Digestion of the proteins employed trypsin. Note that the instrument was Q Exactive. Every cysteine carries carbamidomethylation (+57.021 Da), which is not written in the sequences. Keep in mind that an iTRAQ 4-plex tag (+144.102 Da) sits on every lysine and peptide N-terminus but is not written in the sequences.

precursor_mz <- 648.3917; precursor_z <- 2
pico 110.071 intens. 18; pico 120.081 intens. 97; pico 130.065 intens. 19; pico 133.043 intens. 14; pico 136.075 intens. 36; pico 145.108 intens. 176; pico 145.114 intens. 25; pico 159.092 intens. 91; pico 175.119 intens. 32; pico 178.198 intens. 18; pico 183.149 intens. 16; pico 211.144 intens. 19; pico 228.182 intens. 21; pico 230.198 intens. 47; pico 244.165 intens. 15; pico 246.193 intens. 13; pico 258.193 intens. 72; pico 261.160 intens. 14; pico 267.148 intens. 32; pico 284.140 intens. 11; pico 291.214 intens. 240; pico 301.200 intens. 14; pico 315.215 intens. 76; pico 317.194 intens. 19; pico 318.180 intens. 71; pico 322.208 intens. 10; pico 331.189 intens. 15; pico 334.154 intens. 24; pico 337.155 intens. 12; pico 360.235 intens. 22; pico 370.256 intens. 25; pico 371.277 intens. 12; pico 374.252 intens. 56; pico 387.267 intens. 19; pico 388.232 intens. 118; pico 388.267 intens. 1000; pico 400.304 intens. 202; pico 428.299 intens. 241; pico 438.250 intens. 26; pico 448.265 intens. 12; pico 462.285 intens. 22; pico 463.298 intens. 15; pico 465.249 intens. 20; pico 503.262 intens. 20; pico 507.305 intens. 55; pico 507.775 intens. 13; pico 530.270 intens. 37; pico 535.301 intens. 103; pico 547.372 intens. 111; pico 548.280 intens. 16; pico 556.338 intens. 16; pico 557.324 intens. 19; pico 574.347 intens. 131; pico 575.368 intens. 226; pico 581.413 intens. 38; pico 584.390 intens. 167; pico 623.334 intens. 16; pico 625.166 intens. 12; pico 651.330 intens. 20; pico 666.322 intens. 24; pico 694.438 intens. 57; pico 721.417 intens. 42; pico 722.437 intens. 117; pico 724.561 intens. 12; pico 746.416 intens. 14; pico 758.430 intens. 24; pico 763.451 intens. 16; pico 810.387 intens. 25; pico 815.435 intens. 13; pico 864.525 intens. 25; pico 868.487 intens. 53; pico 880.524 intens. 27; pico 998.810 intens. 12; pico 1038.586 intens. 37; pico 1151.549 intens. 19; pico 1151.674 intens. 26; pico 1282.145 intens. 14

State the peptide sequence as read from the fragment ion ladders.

At charge 2+, a precursor m/z of 648.3917 gives a neutral mass of 1294.769 Da.

y series, C-terminal end first, starting from the mass of water plus a proton (19.018):
y1 291.214: +272.196 = K(+144.10)
y2 388.267: +97.053 = P
y3 574.347: +186.080 = W
y4 721.417: +147.070 = F
y5 868.487: +147.070 = F
y7 1038.586: +170.099 = maybe A + V, or G + L/I; order not shown
Spacing between the final y ion and MH+: 257.19 = L/I with the terminal +144.10

b ions, from the N-terminus, starting at a proton (1.007):
b1 258.193: +257.186 = L/I with the terminal +144.10
b2 315.215: +57.022 = G
b3 428.299: +113.084 = L/I
b4 575.368: +147.069 = F
b5 722.437: +147.069 = F
Subtract the last b ion from the whole peptide (MH+, less water): 555.33 = a gap (residues unknown)

Peptide matched to the spectrum: IGLFFWPK, computed mass 1294.768 Da. The masses do not tell L from I, so that choice is not read from the ladders.

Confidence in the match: very high, 99%
Fragment assignments:
m/z 120.081: immonium F
m/z 145.108: whole tag
m/z 159.092: immonium W
m/z 230.198: a1
m/z 258.193: b1
m/z 261.160: internal LF
m/z 284.140: internal WP
m/z 291.214: y1
m/z 315.215: b2
m/z 318.180: internal GLF
m/z 334.154: internal FW
m/z 370.256: y2-H2O
m/z 388.267: y2
m/z 400.304: a3
m/z 428.299: b3
m/z 465.249: internal GLFF
m/z 547.372: a4
m/z 556.338: y3-H2O
m/z 557.324: y3-NH3
m/z 574.347: y3
m/z 575.368: b4
m/z 694.438: a5
m/z 721.417: y4
m/z 722.437: b5
m/z 868.487: y5
m/z 1038.586: y7